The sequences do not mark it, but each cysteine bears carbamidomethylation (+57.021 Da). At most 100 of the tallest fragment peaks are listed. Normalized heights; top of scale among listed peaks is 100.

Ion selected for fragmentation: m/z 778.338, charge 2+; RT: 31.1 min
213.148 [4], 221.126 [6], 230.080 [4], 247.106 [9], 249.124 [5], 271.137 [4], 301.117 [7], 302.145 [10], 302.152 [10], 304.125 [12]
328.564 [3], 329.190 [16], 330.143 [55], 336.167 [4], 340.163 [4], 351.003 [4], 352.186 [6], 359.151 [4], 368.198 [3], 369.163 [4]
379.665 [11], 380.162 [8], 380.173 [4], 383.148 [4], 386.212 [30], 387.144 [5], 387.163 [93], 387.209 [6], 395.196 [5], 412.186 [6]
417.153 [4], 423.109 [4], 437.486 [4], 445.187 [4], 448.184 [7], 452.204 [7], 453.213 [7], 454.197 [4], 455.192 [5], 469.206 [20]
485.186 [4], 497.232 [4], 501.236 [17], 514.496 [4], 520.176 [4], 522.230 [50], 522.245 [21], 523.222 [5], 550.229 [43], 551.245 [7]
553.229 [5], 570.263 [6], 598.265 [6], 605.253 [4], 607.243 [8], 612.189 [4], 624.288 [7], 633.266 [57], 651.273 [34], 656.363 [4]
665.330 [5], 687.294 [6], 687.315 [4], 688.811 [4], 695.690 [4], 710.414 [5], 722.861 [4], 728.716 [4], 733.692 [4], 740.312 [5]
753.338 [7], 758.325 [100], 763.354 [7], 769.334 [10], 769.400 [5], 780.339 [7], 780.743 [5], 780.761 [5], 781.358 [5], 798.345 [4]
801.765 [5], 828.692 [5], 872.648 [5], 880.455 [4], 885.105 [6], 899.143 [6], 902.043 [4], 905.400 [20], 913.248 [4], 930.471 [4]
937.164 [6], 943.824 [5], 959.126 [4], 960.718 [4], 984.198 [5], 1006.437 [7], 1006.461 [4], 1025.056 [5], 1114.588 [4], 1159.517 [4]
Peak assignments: y(3) at 329.190 | y(4) at 386.212 | y(5) at 501.236 | y(7) at 758.325 | y(7)^2+ at 379.665 | y(8) at 905.400 | y(9) at 1006.437 | y(12)^2+ at 687.294 | b(3) at 330.143 | b(4) at 387.163 | b(5) at 550.229 | b(6) at 651.273 | b(7) at 798.345 | y(7)-H2O at 740.312 | y(11)-NH3^2+ at 605.253 | b(6)-H2O at 633.266 | b(7)-H2O at 780.339 | a(3) at 302.152 | a(5) at 522.230 | prec-H2O^2+ at 769.334 | int. TF-CO at 221.126 | int. TF at 249.124 | int. YTF at 412.186 | int. FGYT at 469.206
Peptide call: [Gln->pyro-Glu]-QAFGYTFPCDGPGR - 99%
Calculated monoisotopic mass: 1554.6562 Da
Intensity explained: 61%
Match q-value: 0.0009

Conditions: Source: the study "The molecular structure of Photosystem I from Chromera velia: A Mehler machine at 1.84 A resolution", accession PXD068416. Sample organism: Chromera velia. Sample details: extract: in-gel tryptic digest. Peptides were produced with trypsin as the protease. MS used: timsTOF SCP.